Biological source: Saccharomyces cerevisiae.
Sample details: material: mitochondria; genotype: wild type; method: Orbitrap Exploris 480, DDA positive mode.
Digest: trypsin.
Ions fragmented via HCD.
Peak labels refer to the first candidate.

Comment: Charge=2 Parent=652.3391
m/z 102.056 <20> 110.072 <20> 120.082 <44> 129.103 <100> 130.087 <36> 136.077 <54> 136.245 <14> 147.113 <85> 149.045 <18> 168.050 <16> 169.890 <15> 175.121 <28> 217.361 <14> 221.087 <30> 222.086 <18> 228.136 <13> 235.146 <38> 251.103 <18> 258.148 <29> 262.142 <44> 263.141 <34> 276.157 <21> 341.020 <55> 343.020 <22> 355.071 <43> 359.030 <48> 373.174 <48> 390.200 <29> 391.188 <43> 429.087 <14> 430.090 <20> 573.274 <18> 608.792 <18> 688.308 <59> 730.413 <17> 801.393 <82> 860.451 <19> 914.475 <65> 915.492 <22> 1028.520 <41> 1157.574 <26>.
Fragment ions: y1 at 147.11; y2 at 276.16; y3 at 390.20; b5 at 688.31; b6 at 801.39; b7 at 914.48; b8 at 1028.52; b9 at 1157.57; y1-18 at 129.10; y1-17 at 130.09; y2-18 at 258.15; y3-17 at 373.17; imm(E) at 102.06
ID: TRWEDLINEK - 0.99
Mods: none; Calculated mass: 1302.6568 Da; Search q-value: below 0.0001; Taxon: Saccharomyces cerevisiae; Neutral mass: 1302.664 Da; Order not fixed by the main ion series: T1-D5